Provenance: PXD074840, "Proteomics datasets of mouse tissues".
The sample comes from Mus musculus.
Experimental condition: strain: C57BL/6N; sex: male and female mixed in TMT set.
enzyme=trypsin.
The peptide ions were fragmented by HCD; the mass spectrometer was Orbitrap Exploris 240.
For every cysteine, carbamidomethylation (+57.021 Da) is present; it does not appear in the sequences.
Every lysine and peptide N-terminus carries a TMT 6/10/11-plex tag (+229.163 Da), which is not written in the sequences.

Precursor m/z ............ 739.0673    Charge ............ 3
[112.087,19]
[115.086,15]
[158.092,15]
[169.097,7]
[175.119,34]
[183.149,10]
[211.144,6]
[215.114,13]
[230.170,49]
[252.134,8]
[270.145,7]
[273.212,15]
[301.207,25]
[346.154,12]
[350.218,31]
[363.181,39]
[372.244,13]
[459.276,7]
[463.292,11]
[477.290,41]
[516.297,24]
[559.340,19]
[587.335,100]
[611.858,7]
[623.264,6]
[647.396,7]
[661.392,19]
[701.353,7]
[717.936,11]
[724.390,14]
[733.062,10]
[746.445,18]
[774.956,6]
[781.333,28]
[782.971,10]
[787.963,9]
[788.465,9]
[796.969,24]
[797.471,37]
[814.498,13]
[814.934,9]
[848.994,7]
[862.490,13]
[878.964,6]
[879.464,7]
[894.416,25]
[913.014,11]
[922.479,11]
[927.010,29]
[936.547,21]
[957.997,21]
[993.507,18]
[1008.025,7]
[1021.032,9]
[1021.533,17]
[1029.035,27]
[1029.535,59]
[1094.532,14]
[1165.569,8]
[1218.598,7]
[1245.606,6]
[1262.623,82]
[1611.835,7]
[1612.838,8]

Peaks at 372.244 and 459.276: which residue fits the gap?
Spacing 87.032 -> serine (S), residue mass 87.032.

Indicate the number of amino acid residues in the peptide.
Residues: 20.

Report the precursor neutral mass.
2214.180 Da, the result of (m/z minus 1.00728) times 3.

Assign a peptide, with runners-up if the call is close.
AASGAPLRPATVLGTMEMGR
How sure: 99%

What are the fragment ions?
b5: 587.34
y12: 1262.62
whole tag: 230.17
b8++: 477.29
y3: 363.18
b7: 797.47
y1: 175.12
b17++: 927.01
y7: 781.33
b1: 301.21
y8: 894.42
b4: 516.30
b15++: 796.97
b8-NH3: 936.55
y19++: 958.00
imm R-NH3: 112.09
b12++: 661.39
a5: 559.34
b14++: 746.45
y1-NH3: 158.09
a1: 273.21
y10: 1094.53
b2: 372.24
y2-NH3: 215.11
b16++: 862.49
y3-NH3: 346.15
y18++: 922.48
b13++: 717.94
PL-CO internal: 183.15
precursor-H2O+++: 733.06
b15-H2O++ isotope: 788.47
y15++: 814.93
b15-H2O++: 787.96
PAT-H2O internal: 252.13
y15-NH3 isotope: 1612.84
y11: 1165.57
PAT internal: 270.15
AP internal: 169.10
y15-NH3: 1611.84
y17++ isotope: 879.46
b3: 459.28
b11++: 611.86
y13-NH3++: 701.35
y5: 623.26
y12-NH3: 1245.61
PL internal: 211.14
y17++: 878.96

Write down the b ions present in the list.
b1, b2, b3, b4, b5, b7, b8, b11, b12, b13, b14, b15, b16 and b17.

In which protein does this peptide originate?
Aflatoxin B1 aldehyde reductase member 2 (Akr7a2, Q8CG76), residues 38 to 57.

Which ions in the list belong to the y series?
y1, y3, y5, y7, y8, y10, y11, y12, y15, y17, y18 and y19.